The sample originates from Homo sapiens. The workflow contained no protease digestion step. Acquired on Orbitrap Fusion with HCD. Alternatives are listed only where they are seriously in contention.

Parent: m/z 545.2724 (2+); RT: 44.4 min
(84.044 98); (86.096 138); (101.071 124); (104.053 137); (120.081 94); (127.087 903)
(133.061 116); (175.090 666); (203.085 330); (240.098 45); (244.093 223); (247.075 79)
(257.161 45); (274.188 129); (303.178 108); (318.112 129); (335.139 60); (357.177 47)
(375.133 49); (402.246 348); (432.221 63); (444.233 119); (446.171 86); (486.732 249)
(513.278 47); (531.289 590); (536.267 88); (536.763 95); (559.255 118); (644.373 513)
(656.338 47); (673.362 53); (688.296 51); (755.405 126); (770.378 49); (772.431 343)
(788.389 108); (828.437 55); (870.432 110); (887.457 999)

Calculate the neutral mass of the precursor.
By the relation M = (m/z − 1.00728) × 2, M is 1088.530 Da.

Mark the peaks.
  84.04 imm E-H2O
  86.10 imm L/I
  101.07 imm Q
  104.05 imm M
  175.09 a2
  203.09 b2
  244.09 int. DQ
  247.08 int. MD
  257.16 y2-NH3
  274.19 y2
  318.11 b3
  357.18 int. DQL
  375.13 int. MDQ
  402.25 y3
  444.23 y7++
  446.17 b4
  486.73 b8++
  513.28 y4-H2O
  531.29 y4
  536.27 precursor-H2O++
  536.76 precursor-NH3++
  559.26 b5
  644.37 y5
  688.30 b6
  755.41 y6-NH3
  772.43 y6
  870.43 y7-NH3
  887.46 y7

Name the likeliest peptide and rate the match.
AMDQLEQRV, probability 99%

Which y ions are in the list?
y2, y3, y4, y5, y6 and y7.